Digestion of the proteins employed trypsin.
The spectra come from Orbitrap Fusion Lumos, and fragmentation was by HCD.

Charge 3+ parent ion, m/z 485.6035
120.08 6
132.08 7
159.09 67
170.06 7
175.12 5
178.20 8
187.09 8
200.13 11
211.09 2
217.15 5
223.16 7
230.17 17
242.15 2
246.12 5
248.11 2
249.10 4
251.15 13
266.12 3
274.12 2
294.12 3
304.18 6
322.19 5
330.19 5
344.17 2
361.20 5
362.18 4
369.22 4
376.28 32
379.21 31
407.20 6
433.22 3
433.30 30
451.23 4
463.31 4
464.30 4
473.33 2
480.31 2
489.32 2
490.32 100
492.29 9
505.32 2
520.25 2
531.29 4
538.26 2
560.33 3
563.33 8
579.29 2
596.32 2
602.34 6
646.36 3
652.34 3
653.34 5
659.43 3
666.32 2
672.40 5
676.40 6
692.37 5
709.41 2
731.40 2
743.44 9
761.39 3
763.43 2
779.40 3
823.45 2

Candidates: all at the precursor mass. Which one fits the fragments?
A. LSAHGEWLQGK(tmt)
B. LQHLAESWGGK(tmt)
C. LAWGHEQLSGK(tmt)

B

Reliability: almost certain
Matched peaks: 490.32 y3, 159.09 immonium W, 376.28 y1, 379.21 b3, 433.30 y2, 230.17 tag ion, 251.15 internal HL, 492.29 b4, 563.33 b5, 223.16 internal HL-CO, 676.40 y4, 217.15 y2^2+, 361.20 b3-H2O, 322.19 internal HLA, 692.37 b6, 330.19 y4-NH3^2+, 246.12 internal SW-CO, 451.23 internal HLAE, 464.30 a4, 362.18 b3-NH3, 779.40 b7, 761.39 b7-H2O, 266.12 internal QH, 242.15 b2, 763.43 y5, 274.12 internal SW